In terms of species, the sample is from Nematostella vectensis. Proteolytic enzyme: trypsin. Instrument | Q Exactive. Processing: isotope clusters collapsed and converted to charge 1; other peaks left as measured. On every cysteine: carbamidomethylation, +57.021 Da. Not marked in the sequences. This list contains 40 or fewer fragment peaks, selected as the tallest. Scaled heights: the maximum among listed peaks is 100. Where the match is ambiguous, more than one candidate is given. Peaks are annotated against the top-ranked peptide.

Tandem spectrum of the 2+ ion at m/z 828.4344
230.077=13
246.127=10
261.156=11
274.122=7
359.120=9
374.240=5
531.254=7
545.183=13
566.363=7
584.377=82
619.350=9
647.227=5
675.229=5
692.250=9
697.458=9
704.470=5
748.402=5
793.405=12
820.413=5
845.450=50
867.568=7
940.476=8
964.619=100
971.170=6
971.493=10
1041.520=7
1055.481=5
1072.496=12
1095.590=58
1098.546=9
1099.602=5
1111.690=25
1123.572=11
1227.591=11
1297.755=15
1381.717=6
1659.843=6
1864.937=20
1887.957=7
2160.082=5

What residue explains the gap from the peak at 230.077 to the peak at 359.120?
The gap amounts to 129.043; the matching residue is glutamate (E) at residue mass 129.043.

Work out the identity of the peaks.
| m/z | ion |
|---|---|
| 261.16 | y2+ |
| 374.24 | y3+ |
| 584.38 | y5+ |
| 697.46 | y6+ |
| 867.57 | y8+ |
| 964.62 | y9+ |
| 1111.69 | y10+ |
| 1297.76 | y12+ |
| 230.08 | b2+ |
| 359.12 | b3+ |
| 545.18 | b5+ |
| 692.25 | b6+ |
| 1072.50 | b10+ |
| 675.23 | b6-NH3+ |

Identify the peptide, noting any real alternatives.
NDEGEFPGLIPLINK
Conf.: very strong, 99%

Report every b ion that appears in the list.
b2, b3, b5, b6 and b10.